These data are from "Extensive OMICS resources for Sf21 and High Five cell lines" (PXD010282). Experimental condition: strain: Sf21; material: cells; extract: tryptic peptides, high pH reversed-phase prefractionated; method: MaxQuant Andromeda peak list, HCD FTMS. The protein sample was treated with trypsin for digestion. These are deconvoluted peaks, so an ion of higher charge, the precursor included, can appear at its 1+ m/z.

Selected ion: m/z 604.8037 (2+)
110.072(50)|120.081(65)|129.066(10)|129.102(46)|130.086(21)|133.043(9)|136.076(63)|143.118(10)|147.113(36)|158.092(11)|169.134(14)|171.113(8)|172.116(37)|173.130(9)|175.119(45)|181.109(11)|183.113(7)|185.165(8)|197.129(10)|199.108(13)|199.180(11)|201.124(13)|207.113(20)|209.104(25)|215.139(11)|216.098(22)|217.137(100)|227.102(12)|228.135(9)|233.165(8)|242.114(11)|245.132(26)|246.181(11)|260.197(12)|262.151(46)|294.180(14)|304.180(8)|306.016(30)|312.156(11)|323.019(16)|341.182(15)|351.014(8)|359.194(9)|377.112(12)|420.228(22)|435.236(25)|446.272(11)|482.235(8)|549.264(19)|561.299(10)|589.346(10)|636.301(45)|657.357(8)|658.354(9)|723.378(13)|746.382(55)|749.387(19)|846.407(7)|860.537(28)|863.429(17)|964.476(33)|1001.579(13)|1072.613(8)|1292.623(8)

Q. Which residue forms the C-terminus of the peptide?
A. Residue: lysine (K).

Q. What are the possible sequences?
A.
  MLTNISEC(cam)LK - very high

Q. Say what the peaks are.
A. a2 at 217.14, y1-18 at 129.10, y5 at 636.30, y1 at 147.11, y8 at 964.48, b2 at 245.13, y3 at 420.23, y1-17 at 130.09, y6 at 749.39, y7 at 863.43, y2 at 260.20, int. SEC(cam) at 377.11, immonium C(cam) at 133.04, y7-17 at 846.41